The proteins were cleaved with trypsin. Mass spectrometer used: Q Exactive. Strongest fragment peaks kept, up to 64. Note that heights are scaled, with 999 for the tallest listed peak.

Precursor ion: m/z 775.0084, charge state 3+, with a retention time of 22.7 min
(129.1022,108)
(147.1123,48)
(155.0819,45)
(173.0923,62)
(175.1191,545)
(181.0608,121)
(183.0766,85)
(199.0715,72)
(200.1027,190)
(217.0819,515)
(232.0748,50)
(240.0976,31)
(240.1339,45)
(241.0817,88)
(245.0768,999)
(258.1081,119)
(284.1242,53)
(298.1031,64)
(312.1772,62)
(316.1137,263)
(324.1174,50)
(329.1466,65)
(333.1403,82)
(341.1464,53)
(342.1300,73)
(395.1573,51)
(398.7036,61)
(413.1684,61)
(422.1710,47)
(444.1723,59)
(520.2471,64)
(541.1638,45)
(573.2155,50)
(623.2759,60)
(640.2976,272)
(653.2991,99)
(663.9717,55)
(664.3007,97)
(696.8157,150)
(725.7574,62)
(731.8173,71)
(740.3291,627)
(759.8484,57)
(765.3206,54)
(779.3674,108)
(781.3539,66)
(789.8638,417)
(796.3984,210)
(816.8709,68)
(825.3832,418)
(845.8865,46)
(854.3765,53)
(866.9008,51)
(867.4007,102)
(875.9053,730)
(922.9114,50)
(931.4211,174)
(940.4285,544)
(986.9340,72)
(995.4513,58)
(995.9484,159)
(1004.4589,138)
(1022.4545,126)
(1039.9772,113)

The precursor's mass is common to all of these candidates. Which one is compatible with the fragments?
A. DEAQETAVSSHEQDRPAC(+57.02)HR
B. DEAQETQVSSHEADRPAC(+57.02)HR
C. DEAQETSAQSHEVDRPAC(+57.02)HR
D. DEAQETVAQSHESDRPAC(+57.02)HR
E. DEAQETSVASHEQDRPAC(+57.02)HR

A: DEAQETAVSSHEQDRPAC(+57.02)HR.

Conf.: 0.99
Interpreted peaks: b2 245.08; y15²⁺ 875.91; y12²⁺ 740.33; y1 175.12; y16²⁺ 940.43; a2 217.08; y14²⁺ 825.38; y13²⁺ 789.86; y5 640.30; b3 316.11; y6 796.40; internal AQ 200.10; y16-H2O²⁺ 931.42; y17-NH3²⁺ 995.95; y11²⁺ 696.82; y17²⁺ 1004.46; y8-NH3 1022.45; internal QE 258.11; y18²⁺ 1039.98; y6-NH3 779.37; y15-NH3²⁺ 867.40; y10²⁺ 653.30; y12-NH3²⁺ 731.82; y14-NH3²⁺ 816.87; y13-NH3²⁺ 781.35; internal EAQ 329.15; b3-H2O 298.10; y8²⁺ 520.25; y2 312.18; internal TA 173.09; y6²⁺ 398.70; y5-NH3 623.28; b4 444.17; y17-H2O²⁺ 995.45; y15-H2O²⁺ 866.90; b5 573.22; internal AC(+57.02) 232.07; internal TA-H2O 155.08; internal QE-H2O 240.10